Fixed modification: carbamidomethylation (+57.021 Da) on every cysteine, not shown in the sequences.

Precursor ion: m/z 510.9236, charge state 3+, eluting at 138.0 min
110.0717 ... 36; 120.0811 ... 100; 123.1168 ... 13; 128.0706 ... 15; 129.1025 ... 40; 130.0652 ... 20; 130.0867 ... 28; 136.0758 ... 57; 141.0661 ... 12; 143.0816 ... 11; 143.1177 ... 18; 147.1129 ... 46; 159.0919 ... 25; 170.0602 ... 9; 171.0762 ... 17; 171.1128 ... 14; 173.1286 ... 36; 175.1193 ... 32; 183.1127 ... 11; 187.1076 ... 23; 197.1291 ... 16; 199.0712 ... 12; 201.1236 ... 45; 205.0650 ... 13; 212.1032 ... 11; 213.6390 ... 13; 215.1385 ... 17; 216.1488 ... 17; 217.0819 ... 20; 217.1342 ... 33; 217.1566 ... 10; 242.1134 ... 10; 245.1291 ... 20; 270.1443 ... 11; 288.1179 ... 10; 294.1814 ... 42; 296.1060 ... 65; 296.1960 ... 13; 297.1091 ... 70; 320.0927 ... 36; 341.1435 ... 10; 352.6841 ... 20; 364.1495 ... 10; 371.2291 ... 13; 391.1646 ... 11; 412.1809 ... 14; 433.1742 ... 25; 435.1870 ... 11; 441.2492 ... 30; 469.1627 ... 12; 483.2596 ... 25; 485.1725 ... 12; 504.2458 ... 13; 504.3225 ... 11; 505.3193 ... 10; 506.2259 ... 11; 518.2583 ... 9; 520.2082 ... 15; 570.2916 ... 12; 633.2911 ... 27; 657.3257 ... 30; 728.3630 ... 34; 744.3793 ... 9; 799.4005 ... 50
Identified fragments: {"147.1129": "y1", "294.1814": "y2", "441.2492": "y3", "570.2916": "y4", "657.3257": "y5", "728.3630": "y6", "799.4005": "y7", "201.1236": "b2", "371.2291": "b4", "633.2911": "b6", "129.1025": "y1-H2O", "130.0867": "y1-NH3", "183.1127": "b2-H2O", "296.1960": "b3-H2O", "173.1286": "a2", "288.1179": "ASE internal", "320.0927": "GM[Oxidation]D internal", "364.1495": "SEF internal", "433.1742": "IGM[Oxidation]D internal", "435.1870": "ASEF internal", "120.0811": "immonium F"}
Putative peptide: ISIGM[Oxidation]DVAASEFFK
Match confidence: 99%
Formula: C69H107N15O22S
Calculated mass: 1529.7436 Da
Precursor mass error: +3.5 ppm
Share of listed intensity explained: 44%
Bonds covered: 10 of 13
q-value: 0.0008
Taxon: Caenorhabditis elegans
Order not fixed by the main ion series: I1-S2, I3-G4, M5-D6

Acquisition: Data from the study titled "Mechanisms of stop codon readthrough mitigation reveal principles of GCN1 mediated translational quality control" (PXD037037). The study's record names Caenorhabditis elegans and Homo sapiens. Proteolytic enzyme: trypsin. Fragmentation: HCD; instrument: Q Exactive HF.